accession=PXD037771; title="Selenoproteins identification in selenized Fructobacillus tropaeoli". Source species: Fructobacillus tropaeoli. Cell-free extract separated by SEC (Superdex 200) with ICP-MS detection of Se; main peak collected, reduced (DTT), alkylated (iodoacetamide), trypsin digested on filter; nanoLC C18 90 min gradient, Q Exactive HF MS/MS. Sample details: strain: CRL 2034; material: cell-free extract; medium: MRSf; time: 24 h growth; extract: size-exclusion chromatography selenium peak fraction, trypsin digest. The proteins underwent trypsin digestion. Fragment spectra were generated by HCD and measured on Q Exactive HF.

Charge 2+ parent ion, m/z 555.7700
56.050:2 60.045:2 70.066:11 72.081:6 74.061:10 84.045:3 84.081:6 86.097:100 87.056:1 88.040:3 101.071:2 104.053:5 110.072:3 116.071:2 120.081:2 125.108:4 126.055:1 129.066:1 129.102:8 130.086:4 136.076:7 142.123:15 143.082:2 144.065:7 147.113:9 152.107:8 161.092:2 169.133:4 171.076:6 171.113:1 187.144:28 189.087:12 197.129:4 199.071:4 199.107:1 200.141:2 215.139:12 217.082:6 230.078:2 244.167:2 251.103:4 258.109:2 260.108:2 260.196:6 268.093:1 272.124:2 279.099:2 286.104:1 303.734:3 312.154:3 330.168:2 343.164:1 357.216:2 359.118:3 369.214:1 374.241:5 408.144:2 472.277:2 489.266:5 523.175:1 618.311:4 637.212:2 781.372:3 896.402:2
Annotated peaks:
* 147.11 = y1
* 260.20 = y2
* 374.24 = y3
* 489.27 = y4
* 618.31 = y5
* 781.37 = y6
* 896.40 = y7
* 215.14 = b2
* 330.17 = b3
* 129.10 = y1-H2O
* 130.09 = y1-NH3
* 357.22 = y3-NH3
* 197.13 = b2-H2O
* 312.15 = b3-H2O
* 187.14 = a2
* 189.09 = internal-TD-CO
* 199.07 = internal-TD-H2O
* 217.08 = internal-TD
* 230.08 = internal-DN
* 251.10 = internal-DY-CO
* 279.10 = internal-DY
* 343.16 = internal-DNI
* 359.12 = internal-EDN
* 408.14 = internal-DYE
* 74.06 = imm. T
* 84.05 = imm. E-H2O
* 84.08 = imm. K-NH3
* 86.10 = imm. L/I
* 87.06 = imm. N
* 88.04 = imm. D
* 136.08 = imm. Y
Call: LTDYEDNIK (99%)
Modifications: none | Molecular formula: C48H75N11O19 | Theoretical neutral mass: 1109.5241 Da | Mass error: +1.2 ppm | Share of listed intensity explained: 71% | Backbone bonds with an ion: 7 of 8 | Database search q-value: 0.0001 | Neutral mass: 1109.525 Da | Order not shown by the fragments: L1-T2